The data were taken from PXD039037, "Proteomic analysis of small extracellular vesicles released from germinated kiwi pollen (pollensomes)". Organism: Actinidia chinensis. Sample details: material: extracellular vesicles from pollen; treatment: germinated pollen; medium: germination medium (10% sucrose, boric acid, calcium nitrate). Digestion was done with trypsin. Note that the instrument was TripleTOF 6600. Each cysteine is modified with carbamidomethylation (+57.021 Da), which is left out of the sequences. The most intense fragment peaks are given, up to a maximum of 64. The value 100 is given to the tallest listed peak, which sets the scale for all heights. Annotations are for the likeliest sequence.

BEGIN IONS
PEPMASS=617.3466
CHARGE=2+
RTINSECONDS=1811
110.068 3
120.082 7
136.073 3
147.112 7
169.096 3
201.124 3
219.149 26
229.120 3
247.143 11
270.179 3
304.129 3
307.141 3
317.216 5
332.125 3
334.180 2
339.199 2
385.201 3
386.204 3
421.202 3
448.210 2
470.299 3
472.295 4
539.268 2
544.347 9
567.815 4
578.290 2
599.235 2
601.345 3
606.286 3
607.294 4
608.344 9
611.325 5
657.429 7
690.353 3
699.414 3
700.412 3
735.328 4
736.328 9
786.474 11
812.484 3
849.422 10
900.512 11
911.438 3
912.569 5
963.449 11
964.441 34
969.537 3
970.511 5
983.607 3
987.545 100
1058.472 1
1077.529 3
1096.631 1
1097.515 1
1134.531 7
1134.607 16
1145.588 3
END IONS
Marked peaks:
120.08 → Imm-F
147.11 → y(1)
219.15 → a(2)
247.14 → b(2)
317.22 → y(3)
334.18 → b(3)
448.21 → b(4)
544.35 → y(5)
567.82 → y(10)²⁺
608.34 → precursor-H2O²⁺
657.43 → y(6)
690.35 → b(6)
786.47 → y(7)
900.51 → y(8)
969.54 → y(9)-H2O
970.51 → b(9)-H2O
987.55 → y(9)
1134.61 → y(10)
Potential peptides: {"VFSNEINIAVK": "99%"}
Molecular formula: C56H92N14O17
Bonds covered: 8 of 10
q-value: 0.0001
Protein match: leucine--tRNA ligase (CEY00_Acc09768, A0A2R6R3Y6)
Organism: Actinidia chinensis
Order taken from the database: N7-I8, A9-V10
Looks chimeric with: VGIDLEEGICK, charge 2, m/z 616.81; its peaks: b(3) 270.18, y(2) 307.14, y(5) 606.29, y(6) 735.33, y(8) 963.45